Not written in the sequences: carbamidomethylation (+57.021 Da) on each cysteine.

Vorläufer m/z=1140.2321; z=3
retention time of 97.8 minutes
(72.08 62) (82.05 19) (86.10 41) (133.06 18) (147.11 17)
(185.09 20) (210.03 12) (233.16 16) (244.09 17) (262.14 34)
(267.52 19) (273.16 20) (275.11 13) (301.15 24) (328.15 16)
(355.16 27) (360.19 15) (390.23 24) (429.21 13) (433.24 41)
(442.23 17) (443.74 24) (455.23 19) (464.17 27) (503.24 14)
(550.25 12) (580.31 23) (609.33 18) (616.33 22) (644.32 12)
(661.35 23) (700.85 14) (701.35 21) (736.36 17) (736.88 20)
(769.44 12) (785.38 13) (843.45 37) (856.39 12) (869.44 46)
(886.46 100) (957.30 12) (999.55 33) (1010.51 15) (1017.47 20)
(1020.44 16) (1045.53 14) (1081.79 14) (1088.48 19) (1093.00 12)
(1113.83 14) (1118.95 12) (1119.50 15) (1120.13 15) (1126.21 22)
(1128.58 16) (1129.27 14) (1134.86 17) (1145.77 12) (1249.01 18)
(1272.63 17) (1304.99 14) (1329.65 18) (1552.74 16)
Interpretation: GGSVTTLGLEEDGIAAVYGNELGSEIPQEVK(carb)DK [less likely] / GGSVTTLGLEEDGIAAVYGNELGSEIPQEVKDK(carb) [less likely]
Labelled peaks under the best match: 72.08 is imm(V) | 86.10 is imm(L/I) | 147.11 is y1 | 244.09 is internal-NE | 262.14 is y2 | 273.16 is a4 | 301.15 is b4 | 355.16 is internal-PQE | 433.24 is y3 | 443.74 is y7++ | 503.24 is b6 | 616.33 is b7 | 644.32 is y5-NH3 | 661.35 is y5 | 869.44 is y7-NH3 | 886.46 is y7 | 999.55 is y8 | 1045.53 is y19++ | 1128.58 is y9 | 1272.63 is y11 | 1329.65 is b14

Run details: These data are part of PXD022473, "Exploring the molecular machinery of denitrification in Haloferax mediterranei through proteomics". In terms of species, the sample is from Haloferax mediterranei ATCC 33500. Sample conditions: strain: R-4 (ATCC 33500); material: membrane fraction (detergent micelles); genotype: wild type; treatment: anaerobic with 50 mM nitrate (denitrifying); time: 6 days anaerobic incubation; medium: 20% salt water with 0.5% yeast extract; extract: Triton X-100 solubilised membrane proteins; method: reversed-phase peptide LC, positive ESI QTOF, Auto MS/MS. Digestion was done with trypsin. Fragmentation: CID.